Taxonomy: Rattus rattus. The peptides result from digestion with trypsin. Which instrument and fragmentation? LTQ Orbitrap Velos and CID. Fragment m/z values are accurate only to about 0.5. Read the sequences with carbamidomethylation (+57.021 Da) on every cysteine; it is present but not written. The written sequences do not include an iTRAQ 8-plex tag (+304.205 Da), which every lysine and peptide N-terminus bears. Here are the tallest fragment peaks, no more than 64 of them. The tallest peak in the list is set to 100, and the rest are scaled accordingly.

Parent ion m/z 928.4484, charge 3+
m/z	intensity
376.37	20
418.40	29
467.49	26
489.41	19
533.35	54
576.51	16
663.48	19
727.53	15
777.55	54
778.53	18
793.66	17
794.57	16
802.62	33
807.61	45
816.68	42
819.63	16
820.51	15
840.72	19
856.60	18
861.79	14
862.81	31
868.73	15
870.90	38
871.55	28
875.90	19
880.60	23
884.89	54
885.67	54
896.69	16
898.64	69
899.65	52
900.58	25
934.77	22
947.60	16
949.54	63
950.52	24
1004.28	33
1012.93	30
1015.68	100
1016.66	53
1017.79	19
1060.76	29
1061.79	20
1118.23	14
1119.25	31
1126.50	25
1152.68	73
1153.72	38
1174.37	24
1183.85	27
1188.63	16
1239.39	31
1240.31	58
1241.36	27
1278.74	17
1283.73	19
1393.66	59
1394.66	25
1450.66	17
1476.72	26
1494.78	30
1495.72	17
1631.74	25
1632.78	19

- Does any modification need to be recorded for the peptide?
  No, none to report.

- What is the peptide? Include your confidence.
  LDEDGDSLEDTHHVPGVSGSGLSR
Probability: 99%

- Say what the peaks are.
  1015.68 y11+
1152.68 y12+
949.54 b6+
1393.66 b10+
884.89 b13++
777.55 b4+
533.35 b2+
1016.66 y11+ 13C
807.61 b12-H2O++
816.68 b12++
1153.72 y12+ 13C
870.90 b23+++
1004.28 y20++
1494.78 b11+
418.40 b1+
1183.85 y23++
1476.72 b11-H2O+
1126.50 y22++
1394.66 b10+ 13C
1631.74 b12+
950.52 b6+ 13C
934.77 b14++
1632.78 b12+ 13C
663.48 y7+
778.53 b4+ 13C
1278.74 b9+
1495.72 b11+ 13C
576.51 y6+
819.63 y9+

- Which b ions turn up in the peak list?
  b1, b2, b4, b6, b9, b10, b11, b12, b13, b14 and b23.

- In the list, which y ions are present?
  y6, y7, y9, y11, y12, y20, y22 and y23.

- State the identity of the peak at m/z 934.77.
  m/z 934.77 corresponds to b14++, i.e. the first 14 residues (LDEDGDSLEDTHHV), charge 2+.